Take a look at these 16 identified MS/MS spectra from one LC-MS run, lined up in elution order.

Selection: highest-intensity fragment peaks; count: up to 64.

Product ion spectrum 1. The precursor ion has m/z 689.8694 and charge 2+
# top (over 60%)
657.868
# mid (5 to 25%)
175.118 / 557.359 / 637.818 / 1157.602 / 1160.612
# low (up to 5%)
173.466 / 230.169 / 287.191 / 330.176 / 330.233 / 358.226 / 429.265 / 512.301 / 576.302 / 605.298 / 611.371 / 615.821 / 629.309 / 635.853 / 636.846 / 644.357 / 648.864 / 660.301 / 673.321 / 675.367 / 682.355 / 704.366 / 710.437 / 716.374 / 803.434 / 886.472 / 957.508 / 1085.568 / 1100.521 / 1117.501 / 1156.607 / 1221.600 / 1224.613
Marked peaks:
175.118 y1
605.298 y7
704.366 y8
803.434 y9
287.191 b1
358.226 b2
429.265 b3
576.302 b4
675.367 b5
330.176 y3-NH3
886.472 y10-CH4SO
512.301 b4-CH4SO
611.371 b5-CH4SO
710.437 b6-CH4SO
957.508 b9-H2O
330.233 a2
657.868 precursor-CH4SO(2+)
230.169 cleaved tag
Best match: [+229.1629]-GAAM[+15.9949]VVGSGGTAR (prob. 90%)
Modified residues: a TMT 6/10/11-plex tag on the N-terminus and oxidation on M4 | Precursor mass error: +0.4 ppm | Explained intensity: 68% | Species: Chaetomium thermophilum | Stretches of unproven order: G7-A12

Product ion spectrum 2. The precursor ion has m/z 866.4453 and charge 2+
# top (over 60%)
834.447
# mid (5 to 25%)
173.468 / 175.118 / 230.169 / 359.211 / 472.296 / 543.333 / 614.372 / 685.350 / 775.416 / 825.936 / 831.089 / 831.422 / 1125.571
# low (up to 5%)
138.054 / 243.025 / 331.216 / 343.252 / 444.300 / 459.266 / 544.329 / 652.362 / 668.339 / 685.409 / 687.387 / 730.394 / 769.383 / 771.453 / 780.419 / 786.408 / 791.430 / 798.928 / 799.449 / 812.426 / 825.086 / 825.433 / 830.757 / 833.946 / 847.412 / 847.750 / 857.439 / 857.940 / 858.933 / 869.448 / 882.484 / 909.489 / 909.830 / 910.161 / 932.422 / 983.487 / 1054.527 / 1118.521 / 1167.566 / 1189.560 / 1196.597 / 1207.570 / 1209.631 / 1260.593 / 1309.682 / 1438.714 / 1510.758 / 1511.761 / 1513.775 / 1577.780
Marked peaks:
175.118 y1
459.266 y5
786.408 y8
1118.521 y11
1189.560 y12
1260.593 y13
359.211 b1
472.296 b2
543.333 b3
614.372 b4
685.409 b5
799.449 b6
668.339 y7-NH3
769.383 y8-NH3
869.448 y9-CH4SO
983.487 y10-CH4SO
1054.527 y11-CH4SO
1196.597 y13-CH4SO
1309.682 y14-CH4SO
882.484 b7-CH4SO
1209.631 b10-CH4SO
331.216 a1
444.300 a2
771.453 a6
834.447 precursor-CH4SO(2+)
857.439 precursor-H2O(2+)
857.940 precursor-NH3(2+)
230.169 cleaved tag
Best match: [+229.1629]-ELAAANM[+15.9949]TPEAAAAR (prob. 99%)
Modified residues: a TMT 6/10/11-plex tag on the N-terminus and oxidation on M7 | Precursor mass error: -3.7 ppm | Explained intensity: 58% | Species: Chaetomium thermophilum | Stretches of unproven order: T8-E10

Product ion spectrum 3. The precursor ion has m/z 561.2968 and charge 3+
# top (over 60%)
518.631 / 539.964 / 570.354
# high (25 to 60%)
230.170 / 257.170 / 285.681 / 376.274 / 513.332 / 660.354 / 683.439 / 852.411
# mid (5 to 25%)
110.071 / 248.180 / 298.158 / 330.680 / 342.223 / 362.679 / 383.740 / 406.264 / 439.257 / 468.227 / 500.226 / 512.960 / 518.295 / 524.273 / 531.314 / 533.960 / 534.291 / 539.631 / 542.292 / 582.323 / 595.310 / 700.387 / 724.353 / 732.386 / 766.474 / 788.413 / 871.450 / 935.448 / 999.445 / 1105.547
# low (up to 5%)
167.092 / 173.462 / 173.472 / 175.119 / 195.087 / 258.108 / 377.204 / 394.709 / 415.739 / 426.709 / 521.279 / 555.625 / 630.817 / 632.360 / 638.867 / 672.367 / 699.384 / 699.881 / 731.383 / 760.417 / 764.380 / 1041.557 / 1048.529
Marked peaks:
376.274 y1
513.332 y2
257.170 y2(2+)
570.354 y3
285.681 y3(2+)
683.439 y4
342.223 y4(2+)
415.739 y5(2+)
377.204 b1
524.273 b2
595.310 b3
724.353 b4
852.411 b5
999.445 b6
766.474 y5-CH4SO
383.740 y5-CH4SO(2+)
531.314 b3-CH4SO
660.354 b4-CH4SO
788.413 b5-CH4SO
935.448 b6-CH4SO
1048.529 b7-CH4SO
1105.547 b8-CH4SO
539.964 precursor-CH4SO(3+)
555.625 precursor-NH3(3+)
167.092 internal-GH-CO
195.087 internal-GH
258.108 internal-EQ
110.071 immonium H
230.170 cleaved tag
Best match: [+229.1629]-M[+15.9949]FAEQM[+15.9949]IGHK[+229.1629] (prob. 99%)
Modified residues: a TMT 6/10/11-plex tag on the N-terminus, oxidation on M1, oxidation on M6 and a TMT 6/10/11-plex tag on K10 | Precursor mass error: -2.8 ppm | Explained intensity: 68% | Species: Chaetomium thermophilum | Stretches of unproven order: none

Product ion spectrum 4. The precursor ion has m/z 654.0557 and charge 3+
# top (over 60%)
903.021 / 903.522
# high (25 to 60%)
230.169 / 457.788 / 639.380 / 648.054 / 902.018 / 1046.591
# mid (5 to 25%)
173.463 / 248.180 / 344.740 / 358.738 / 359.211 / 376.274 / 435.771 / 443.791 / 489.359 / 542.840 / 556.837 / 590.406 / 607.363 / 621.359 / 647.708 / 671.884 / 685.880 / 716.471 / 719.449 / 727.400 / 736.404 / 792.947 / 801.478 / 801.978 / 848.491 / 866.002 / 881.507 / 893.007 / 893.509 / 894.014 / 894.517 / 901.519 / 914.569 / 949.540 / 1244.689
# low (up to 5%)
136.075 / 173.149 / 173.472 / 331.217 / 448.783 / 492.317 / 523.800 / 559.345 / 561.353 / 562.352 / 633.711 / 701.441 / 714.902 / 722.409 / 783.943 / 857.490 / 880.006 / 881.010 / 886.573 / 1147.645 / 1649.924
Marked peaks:
376.274 y1
489.359 y2
590.406 y3
719.449 y4
848.491 y5
949.540 y6
1046.591 y7
523.800 y7(2+)
1147.645 y8
1244.689 y9
801.478 y10(2+)
359.211 b1
716.471 b2
358.738 b2(2+)
914.569 b4
457.788 b4(2+)
556.837 b6(2+)
621.359 b7(2+)
685.880 b8(2+)
736.404 b9(2+)
792.947 b10(2+)
701.441 y4-H2O
448.783 b4-H2O(2+)
727.400 b9-H2O(2+)
783.943 b10-H2O(2+)
331.217 a1
886.573 a4
648.054 precursor-H2O(3+)
230.169 cleaved tag
801.978 y10(2+) M+1
Best match: [+229.1629]-EK[+229.1629]PTPTEETLK[+229.1629] (prob. 99%)
Modified residues: a TMT 6/10/11-plex tag on the N-terminus, a TMT 6/10/11-plex tag on K2 and a TMT 6/10/11-plex tag on K11 | Precursor mass error: -2.3 ppm | Explained intensity: 51% | Species: Chaetomium thermophilum | Stretches of unproven order: none

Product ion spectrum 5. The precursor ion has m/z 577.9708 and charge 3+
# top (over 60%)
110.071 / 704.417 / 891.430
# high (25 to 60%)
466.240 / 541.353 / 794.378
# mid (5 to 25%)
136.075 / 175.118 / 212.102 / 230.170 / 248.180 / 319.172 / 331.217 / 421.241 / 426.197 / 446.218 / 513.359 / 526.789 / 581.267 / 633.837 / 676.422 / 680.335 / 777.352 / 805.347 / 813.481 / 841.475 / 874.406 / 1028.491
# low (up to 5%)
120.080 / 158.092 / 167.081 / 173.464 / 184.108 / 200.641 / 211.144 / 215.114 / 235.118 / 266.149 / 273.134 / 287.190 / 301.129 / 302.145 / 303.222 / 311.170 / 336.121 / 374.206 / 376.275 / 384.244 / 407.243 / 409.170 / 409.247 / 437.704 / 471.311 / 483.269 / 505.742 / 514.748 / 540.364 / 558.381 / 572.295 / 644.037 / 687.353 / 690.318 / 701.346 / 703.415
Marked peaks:
175.118 y1
319.172 y3
466.240 y4
581.267 y5
680.335 y6
794.378 y7
891.430 y8
446.218 y8(2+)
1028.491 y9
514.748 y9(2+)
701.346 y12(2+)
331.217 b1
541.353 b3
704.417 b4
841.475 b5
421.241 b5(2+)
526.789 b7(2+)
633.837 b9(2+)
158.092 y1-NH3
215.114 y2-NH3
302.145 y3-NH3
777.352 y7-NH3
874.406 y8-NH3
437.704 y8-NH3(2+)
505.742 y9-H2O(2+)
303.222 a1
513.359 a3
676.422 a4
813.481 a5
572.295 precursor-NH3(3+)
184.108 internal-PN-CO
211.144 internal-PI
212.102 internal-PN
235.118 internal-HP
273.134 internal-YH-CO
301.129 internal-YH
311.170 internal-PNV
374.206 internal-PIY
426.197 internal-PNVD
110.071 immonium H
120.080 immonium F
136.075 immonium Y
230.170 cleaved tag
Best match: [+229.1629]-TPIYHPNVDFSGR (prob. 99%)
Modified residues: a TMT 6/10/11-plex tag on the N-terminus | Precursor mass error: -2.2 ppm | Explained intensity: 91% | Species: Chaetomium thermophilum | Stretches of unproven order: P2-I3, S11-G12

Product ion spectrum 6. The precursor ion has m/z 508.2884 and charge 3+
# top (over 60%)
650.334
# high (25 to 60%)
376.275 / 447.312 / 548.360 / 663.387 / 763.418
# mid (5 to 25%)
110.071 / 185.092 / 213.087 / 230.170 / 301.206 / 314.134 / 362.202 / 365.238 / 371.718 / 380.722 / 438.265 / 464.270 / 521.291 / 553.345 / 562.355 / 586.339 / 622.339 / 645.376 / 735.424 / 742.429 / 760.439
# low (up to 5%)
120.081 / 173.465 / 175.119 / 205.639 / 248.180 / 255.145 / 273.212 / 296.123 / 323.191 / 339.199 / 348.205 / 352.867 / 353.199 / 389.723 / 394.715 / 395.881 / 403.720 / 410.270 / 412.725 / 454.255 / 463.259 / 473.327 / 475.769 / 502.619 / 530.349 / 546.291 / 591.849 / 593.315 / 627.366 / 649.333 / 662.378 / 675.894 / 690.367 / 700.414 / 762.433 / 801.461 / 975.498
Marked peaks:
376.275 y1
447.312 y2
548.360 y3
663.387 y4
760.439 y5
380.722 y5(2+)
301.206 b1
464.270 b2
521.291 b3
650.334 b4
763.418 b5
975.498 b7
530.349 y3-H2O
645.376 y4-H2O
323.191 y4-H2O(2+)
742.429 y5-H2O
371.718 y5-H2O(2+)
273.212 a1
622.339 a4
735.424 a5
185.092 internal-PD-CO
213.087 internal-PD
296.123 internal-PDT-H2O
314.134 internal-PDT
230.170 cleaved tag
Best match: [+229.1629]-AYGELPDTAK[+229.1629] (prob. 99%)
Modified residues: a TMT 6/10/11-plex tag on the N-terminus and a TMT 6/10/11-plex tag on K10 | Precursor mass error: -0.7 ppm | Explained intensity: 77% | Species: Chaetomium thermophilum | Stretches of unproven order: none

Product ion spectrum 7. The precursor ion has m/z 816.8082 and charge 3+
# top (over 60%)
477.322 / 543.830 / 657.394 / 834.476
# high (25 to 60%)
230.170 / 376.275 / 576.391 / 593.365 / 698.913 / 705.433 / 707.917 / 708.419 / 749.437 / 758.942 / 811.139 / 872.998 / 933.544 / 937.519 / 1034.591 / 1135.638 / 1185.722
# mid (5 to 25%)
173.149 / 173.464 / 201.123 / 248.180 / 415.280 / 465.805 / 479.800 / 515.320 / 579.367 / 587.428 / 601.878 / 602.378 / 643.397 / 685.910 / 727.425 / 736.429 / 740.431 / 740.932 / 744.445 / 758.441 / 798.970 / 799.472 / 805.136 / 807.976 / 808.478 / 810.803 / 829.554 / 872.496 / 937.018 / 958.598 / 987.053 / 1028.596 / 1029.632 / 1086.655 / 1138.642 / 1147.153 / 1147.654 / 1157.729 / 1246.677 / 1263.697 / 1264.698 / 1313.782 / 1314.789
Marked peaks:
376.275 y1
477.322 y2
576.391 y3
705.433 y4
834.476 y5
933.544 y6
1034.591 y7
1135.638 y8
1263.697 y9
587.428 b1
829.554 b3
415.280 b3(2+)
958.598 b4
479.800 b4(2+)
1029.632 b5
515.320 b5(2+)
1086.655 b6
543.830 b6(2+)
1185.722 b7
593.365 b7(2+)
1313.782 b8
657.394 b8(2+)
707.917 b9(2+)
758.441 b10(2+)
807.976 b11(2+)
872.496 b12(2+)
937.018 b13(2+)
1246.677 y9-NH3
698.913 b9-H2O(2+)
749.437 b10-H2O(2+)
798.970 b11-H2O(2+)
1157.729 a7
810.803 precursor-H2O(3+)
811.139 precursor-NH3(3+)
201.123 internal-TV
230.170 cleaved tag
708.419 b9(2+) M+1
758.942 b10(2+) M+1
799.472 b11-H2O(2+) M+1
808.478 b11(2+) M+1
872.998 b12(2+) M+1
937.519 b13(2+) M+1
1264.698 y9 M+1
1314.789 b8 M+1
Best match: [+229.1629]-K[+229.1629]LEEAGVQTTVEEVTK[+229.1629] (prob. 99%)
Modified residues: a TMT 6/10/11-plex tag on the N-terminus, a TMT 6/10/11-plex tag on K1 and a TMT 6/10/11-plex tag on K16 | Precursor mass error: -2.6 ppm | Explained intensity: 84% | Species: Chaetomium thermophilum | Stretches of unproven order: L2-E3

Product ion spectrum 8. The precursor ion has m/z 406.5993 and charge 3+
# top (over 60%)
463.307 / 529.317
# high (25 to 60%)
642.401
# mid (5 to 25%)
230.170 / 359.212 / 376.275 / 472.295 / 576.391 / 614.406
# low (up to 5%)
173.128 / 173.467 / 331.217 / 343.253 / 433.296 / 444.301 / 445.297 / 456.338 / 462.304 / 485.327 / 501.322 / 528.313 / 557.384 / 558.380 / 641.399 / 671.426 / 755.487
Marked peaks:
376.275 y1
463.307 y2
576.391 y3
359.212 b1
472.295 b2
529.317 b3
642.401 b4
755.487 b5
445.297 y2-H2O
558.380 y3-H2O
331.217 a1
444.301 a2
501.322 a3
614.406 a4
230.170 cleaved tag
Best match: [+229.1629]-ELGILSK[+229.1629] (prob. 99%)
Modified residues: a TMT 6/10/11-plex tag on the N-terminus and a TMT 6/10/11-plex tag on K7 | Precursor mass error: -2.9 ppm | Explained intensity: 93% | Species: Chaetomium thermophilum | Stretches of unproven order: none

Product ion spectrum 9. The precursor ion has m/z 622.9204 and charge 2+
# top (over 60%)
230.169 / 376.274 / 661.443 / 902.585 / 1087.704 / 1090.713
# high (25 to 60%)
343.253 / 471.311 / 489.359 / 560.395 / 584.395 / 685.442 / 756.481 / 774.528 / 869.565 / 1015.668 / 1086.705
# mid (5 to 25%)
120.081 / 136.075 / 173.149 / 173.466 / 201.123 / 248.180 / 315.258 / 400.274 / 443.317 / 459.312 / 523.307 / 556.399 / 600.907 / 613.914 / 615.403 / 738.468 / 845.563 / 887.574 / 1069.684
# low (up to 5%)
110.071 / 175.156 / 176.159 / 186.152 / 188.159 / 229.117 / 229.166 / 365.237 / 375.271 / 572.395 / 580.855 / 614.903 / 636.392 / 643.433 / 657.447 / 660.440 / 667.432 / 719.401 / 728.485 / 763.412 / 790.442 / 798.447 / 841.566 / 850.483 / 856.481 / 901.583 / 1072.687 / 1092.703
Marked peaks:
376.274 y1
489.359 y2
560.395 y3
661.443 y4
774.528 y5
845.563 y6
902.585 y7
343.253 b1
400.274 b2
471.311 b3
584.395 b4
685.442 b5
756.481 b6
869.565 b7
643.433 y4-H2O
667.432 b5-H2O
738.468 b6-H2O
315.258 a1
443.317 a3
556.399 a4
657.447 a5
728.485 a6
841.566 a7
613.914 precursor-H2O(2+)
230.169 cleaved tag
Best match: [+229.1629]-LGAITAIK[+229.1629] (prob. 99%)
Modified residues: a TMT 6/10/11-plex tag on the N-terminus and a TMT 6/10/11-plex tag on K8 | Precursor mass error: -0.6 ppm | Explained intensity: 63% | Species: Chaetomium thermophilum | Stretches of unproven order: none

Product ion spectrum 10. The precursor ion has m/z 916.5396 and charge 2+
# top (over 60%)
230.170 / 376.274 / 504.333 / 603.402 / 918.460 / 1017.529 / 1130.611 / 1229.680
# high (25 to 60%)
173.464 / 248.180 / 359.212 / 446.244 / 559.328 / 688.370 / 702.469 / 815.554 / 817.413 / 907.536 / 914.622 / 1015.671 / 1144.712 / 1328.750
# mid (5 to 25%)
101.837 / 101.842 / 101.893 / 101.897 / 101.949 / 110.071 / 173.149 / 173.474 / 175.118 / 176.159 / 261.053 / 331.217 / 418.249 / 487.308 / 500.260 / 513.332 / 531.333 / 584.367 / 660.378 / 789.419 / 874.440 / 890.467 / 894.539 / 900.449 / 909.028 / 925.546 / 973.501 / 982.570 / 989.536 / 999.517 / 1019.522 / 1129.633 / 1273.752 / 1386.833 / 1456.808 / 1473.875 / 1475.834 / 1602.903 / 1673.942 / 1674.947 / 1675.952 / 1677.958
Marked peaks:
376.274 y1
504.333 y2
603.402 y3
702.469 y4
815.554 y5
914.622 y6
1015.671 y7
1144.712 y8
1273.752 y9
1386.833 y10
1473.875 y11
359.212 b1
446.244 b2
559.328 b3
688.370 b4
817.413 b5
918.460 b6
1017.529 b7
1130.611 b8
1229.680 b9
1328.750 b10
1456.808 b11
487.308 y2-NH3
900.449 b6-H2O
999.517 b7-H2O
331.217 a1
418.249 a2
531.333 a3
660.378 a4
789.419 a5
890.467 a6
989.536 a7
907.536 precursor-H2O(2+)
230.170 cleaved tag
Best match: [+229.1629]-ESLEETVLVVQK[+229.1629] (prob. 99%)
Modified residues: a TMT 6/10/11-plex tag on the N-terminus and a TMT 6/10/11-plex tag on K12 | Precursor mass error: -3.4 ppm | Explained intensity: 79% | Species: Chaetomium thermophilum | Stretches of unproven order: none

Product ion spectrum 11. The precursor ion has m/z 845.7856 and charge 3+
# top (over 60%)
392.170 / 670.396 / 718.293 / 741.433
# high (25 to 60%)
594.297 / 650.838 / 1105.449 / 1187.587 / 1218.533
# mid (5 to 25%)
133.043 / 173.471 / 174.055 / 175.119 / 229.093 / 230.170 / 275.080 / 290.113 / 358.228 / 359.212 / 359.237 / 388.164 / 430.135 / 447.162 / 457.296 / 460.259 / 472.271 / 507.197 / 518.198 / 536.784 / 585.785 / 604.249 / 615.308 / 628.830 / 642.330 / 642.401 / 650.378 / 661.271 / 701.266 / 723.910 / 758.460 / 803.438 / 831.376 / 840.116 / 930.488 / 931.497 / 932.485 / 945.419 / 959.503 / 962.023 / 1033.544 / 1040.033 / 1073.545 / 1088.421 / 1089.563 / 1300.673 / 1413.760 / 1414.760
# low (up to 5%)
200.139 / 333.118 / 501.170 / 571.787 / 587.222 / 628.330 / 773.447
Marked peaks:
175.119 y1
359.237 y3
930.488 y8
1040.033 y15(2+)
1089.563 y16(2+)
358.228 b1
457.296 b2
803.438 b9(2+)
932.485 b11(2+)
840.116 precursor-NH3(3+)
230.170 cleaved tag
931.497 y8 M+1
Best match: [+229.1629]-QVPEWTK[+229.1629]YDEEIAELAR (prob. 90%)
Modified residues: a TMT 6/10/11-plex tag on the N-terminus and a TMT 6/10/11-plex tag on K7 | Precursor mass error: -2.9 ppm | Explained intensity: 14% | Species: Chaetomium thermophilum | Stretches of unproven order: P3-D9, I12-E14, L15-A16

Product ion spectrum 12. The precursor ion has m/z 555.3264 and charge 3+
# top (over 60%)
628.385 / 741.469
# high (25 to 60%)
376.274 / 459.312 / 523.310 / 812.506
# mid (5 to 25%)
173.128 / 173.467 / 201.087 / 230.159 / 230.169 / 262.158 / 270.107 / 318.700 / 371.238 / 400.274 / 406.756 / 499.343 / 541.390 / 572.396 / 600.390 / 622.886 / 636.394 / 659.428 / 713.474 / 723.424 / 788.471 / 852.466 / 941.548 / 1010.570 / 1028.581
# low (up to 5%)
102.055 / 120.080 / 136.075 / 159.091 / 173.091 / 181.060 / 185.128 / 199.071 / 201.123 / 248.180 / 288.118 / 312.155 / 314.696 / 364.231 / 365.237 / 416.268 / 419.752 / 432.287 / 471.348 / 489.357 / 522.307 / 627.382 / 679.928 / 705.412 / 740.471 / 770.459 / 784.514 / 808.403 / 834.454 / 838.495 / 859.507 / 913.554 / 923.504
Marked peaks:
376.274 y1
523.310 y2
262.158 y2(2+)
636.394 y3
318.700 y3(2+)
723.424 y4
852.466 y5
923.504 y6
400.274 b2
499.343 b3
628.385 b4
741.469 b5
812.506 b6
941.548 b7
1028.581 b8
459.312 y2-CH4SO
230.159 y2-CH4SO(2+)
572.396 y3-CH4SO
659.428 y4-CH4SO
705.412 y4-H2O
788.471 y5-CH4SO
834.454 y5-H2O
859.507 y6-CH4SO
1010.570 b8-H2O
471.348 a3
600.390 a4
713.474 a5
784.514 a6
913.554 a7
173.091 internal-AE-CO
173.128 internal-SI-CO
185.128 internal-IA
201.087 internal-AE
201.123 internal-SI
270.107 internal-AES-H2O
288.118 internal-AES
102.055 immonium E
230.169 cleaved tag
Best match: [+229.1629]-GLVEIAESIM[+15.9949]K[+229.1629] (prob. 99%)
Modified residues: a TMT 6/10/11-plex tag on the N-terminus, oxidation on M10 and a TMT 6/10/11-plex tag on K11 | Precursor mass error: -3.5 ppm | Explained intensity: 85% | Species: Chaetomium thermophilum | Stretches of unproven order: G1-L2

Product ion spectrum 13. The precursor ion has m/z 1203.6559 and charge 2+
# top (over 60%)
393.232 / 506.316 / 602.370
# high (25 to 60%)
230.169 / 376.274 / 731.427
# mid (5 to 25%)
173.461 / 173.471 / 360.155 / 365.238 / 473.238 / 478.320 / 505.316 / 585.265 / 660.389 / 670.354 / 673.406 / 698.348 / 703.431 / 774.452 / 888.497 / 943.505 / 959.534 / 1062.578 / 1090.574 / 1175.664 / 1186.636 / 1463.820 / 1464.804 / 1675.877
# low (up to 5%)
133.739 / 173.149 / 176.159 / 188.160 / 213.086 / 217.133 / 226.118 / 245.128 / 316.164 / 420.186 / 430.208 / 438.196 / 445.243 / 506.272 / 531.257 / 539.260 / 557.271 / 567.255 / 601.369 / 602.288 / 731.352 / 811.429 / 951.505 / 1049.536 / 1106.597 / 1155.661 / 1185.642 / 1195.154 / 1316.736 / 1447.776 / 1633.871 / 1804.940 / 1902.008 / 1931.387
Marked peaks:
376.274 y1
505.316 y2
602.370 y3
673.406 y4
774.452 y5
888.497 y6
959.534 y7
1106.597 y8
1316.736 y10
1675.877 y13
393.232 b1
506.316 b2
660.389 b4
731.427 b5
943.505 b7
1090.574 b8
1447.776 b11
1804.940 b15
1902.008 b16
1186.636 y9-NH3
1185.642 b9-H2O
365.238 a1
478.320 a2
703.431 a5
1062.578 a8
213.086 internal-PD
217.133 internal-PF-CO
226.118 internal-PGA
245.128 internal-PF
316.164 internal-PFA
360.155 internal-PDF
430.208 internal-PFAN
438.196 internal-PGAPD
473.238 internal-PDFI
531.257 internal-PFANT
585.265 internal-PGAPDF
602.288 internal-PFANTA
230.169 cleaved tag
Best match: [+229.1629]-YLPGAPDFIPFANTAPEK[+229.1629] (prob. 99%)
Modified residues: a TMT 6/10/11-plex tag on the N-terminus and a TMT 6/10/11-plex tag on K18 | Precursor mass error: -2.7 ppm | Explained intensity: 85% | Species: Chaetomium thermophilum | Stretches of unproven order: P3-G4, P6-D7, I9-P10

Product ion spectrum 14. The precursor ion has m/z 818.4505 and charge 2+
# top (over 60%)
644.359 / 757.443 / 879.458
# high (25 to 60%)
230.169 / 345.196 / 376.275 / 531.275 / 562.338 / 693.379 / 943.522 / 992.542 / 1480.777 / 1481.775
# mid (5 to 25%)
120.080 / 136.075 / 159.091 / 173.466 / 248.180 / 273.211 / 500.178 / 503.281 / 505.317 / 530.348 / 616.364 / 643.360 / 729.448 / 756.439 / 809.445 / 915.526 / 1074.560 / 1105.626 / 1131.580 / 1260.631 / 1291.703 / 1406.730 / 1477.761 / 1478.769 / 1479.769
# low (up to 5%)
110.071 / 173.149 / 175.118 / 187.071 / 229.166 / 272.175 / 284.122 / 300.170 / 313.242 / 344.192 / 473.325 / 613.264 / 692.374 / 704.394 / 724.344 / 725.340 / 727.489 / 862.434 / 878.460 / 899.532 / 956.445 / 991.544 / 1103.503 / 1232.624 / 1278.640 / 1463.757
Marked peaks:
376.275 y1
505.317 y2
562.338 y3
693.379 y4
879.458 y5
992.542 y6
1105.626 y7
1291.703 y8
345.196 b1
531.275 b2
644.359 b3
757.443 b4
943.522 b5
1074.560 b6
1131.580 b7
1260.631 b8
862.434 y5-NH3
503.281 a2
616.364 a3
729.448 a4
915.526 a5
1232.624 a8
809.445 precursor-H2O(2+)
187.071 internal-GE
272.175 internal-WL-CO
300.170 internal-WL
159.091 immonium W
230.169 cleaved tag
Best match: [+229.1629]-DWLIWMGEK[+229.1629] (prob. 99%)
Modified residues: a TMT 6/10/11-plex tag on the N-terminus and a TMT 6/10/11-plex tag on K9 | Precursor mass error: -1.9 ppm | Explained intensity: 77% | Species: Chaetomium thermophilum | Stretches of unproven order: none

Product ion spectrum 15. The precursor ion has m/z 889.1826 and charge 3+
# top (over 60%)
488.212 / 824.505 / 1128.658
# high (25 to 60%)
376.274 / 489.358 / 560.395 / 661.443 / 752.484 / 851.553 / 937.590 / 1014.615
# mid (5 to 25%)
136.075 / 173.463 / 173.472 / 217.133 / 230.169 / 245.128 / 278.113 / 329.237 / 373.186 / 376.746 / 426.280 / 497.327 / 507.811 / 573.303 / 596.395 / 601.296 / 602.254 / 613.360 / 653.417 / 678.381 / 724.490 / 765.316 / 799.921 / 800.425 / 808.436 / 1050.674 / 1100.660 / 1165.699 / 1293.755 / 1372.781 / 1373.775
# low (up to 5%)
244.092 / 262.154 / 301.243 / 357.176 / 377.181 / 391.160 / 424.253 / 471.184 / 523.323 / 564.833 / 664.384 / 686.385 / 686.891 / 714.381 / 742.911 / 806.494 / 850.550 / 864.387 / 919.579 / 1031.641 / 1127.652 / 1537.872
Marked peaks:
376.274 y1
489.358 y2
560.395 y3
661.443 y4
824.505 y5
937.590 y6
1050.674 y7
1165.699 y8
1293.755 y9
1537.872 y11
329.237 b1
497.327 b3
596.395 b4
653.417 b5
752.484 b6
851.553 b7
1014.615 b8
1128.658 b9
1372.781 b11
806.494 y5-H2O
919.579 y6-H2O
301.243 a1
724.490 a6
1100.660 a9
217.133 internal-PF-CO
244.092 internal-QD
245.128 internal-PF
278.113 internal-YN
357.176 internal-QDI
373.186 internal-PFQ
377.181 internal-VYN
391.160 internal-FQD
424.253 internal-PAVGV
488.212 internal-PFQD
523.323 internal-PAVGVV
601.296 internal-PFQDI
714.381 internal-PFQDIL
136.075 immonium Y
230.169 cleaved tag
1373.775 b11 M+1
Best match: [+229.1629]-VPAVGVVYNPFQDILYTAIK[+229.1629] (prob. 99%)
Modified residues: a TMT 6/10/11-plex tag on the N-terminus and a TMT 6/10/11-plex tag on K20 | Precursor mass error: -1.4 ppm | Explained intensity: 84% | Species: Chaetomium thermophilum | Stretches of unproven order: P2-A3, P10-F11

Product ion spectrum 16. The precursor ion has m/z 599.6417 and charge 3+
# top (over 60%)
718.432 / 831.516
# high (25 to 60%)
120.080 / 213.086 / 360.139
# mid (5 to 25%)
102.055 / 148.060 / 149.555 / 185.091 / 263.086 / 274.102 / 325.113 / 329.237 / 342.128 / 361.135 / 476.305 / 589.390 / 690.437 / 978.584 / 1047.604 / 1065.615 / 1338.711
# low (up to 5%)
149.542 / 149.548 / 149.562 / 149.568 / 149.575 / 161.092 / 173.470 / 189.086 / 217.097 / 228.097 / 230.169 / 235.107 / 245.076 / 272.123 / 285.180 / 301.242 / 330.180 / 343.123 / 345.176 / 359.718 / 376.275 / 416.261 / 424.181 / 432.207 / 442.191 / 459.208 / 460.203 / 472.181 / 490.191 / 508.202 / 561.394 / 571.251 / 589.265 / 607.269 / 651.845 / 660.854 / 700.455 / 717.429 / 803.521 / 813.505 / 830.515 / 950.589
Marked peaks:
148.060 y1
263.086 y2
360.139 y3
459.208 y4
329.237 b1
476.305 b2
589.390 b3
718.432 b4
831.516 b5
978.584 b6
1065.615 b7
1338.711 b10
245.076 y2-H2O
342.128 y3-H2O
813.505 b5-H2O
1047.604 b7-H2O
301.242 a1
561.394 a3
690.437 a4
803.521 a5
950.589 a6
161.092 internal-ST-CO
185.091 internal-PD-CO
189.086 internal-ST
213.086 internal-PD
217.097 internal-FS-H2O
235.107 internal-FS
272.123 internal-GDV
274.102 internal-TGD
361.135 internal-STGD
102.055 immonium E
120.080 immonium F
230.169 cleaved tag
Best match: [+229.1629]-VFLELFSTGDVPDE (prob. 99%)
Modified residues: a TMT 6/10/11-plex tag on the N-terminus | Precursor mass error: -2.8 ppm | Explained intensity: 86% | Species: Chaetomium thermophilum | Stretches of unproven order: T8-D10

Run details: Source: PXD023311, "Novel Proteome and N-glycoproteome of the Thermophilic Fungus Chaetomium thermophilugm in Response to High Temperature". This one is from Thermochaetoides thermophila. The sample: strain: CGMCC 3.17990; material: mycelium; medium: CCM medium; time: 3 days growth; temperature: 30, 50 and 55 °C mixed in one TMT set; fraction: 12. The proteins underwent trypsin digestion. Acquired on Q Exactive Plus with HCD.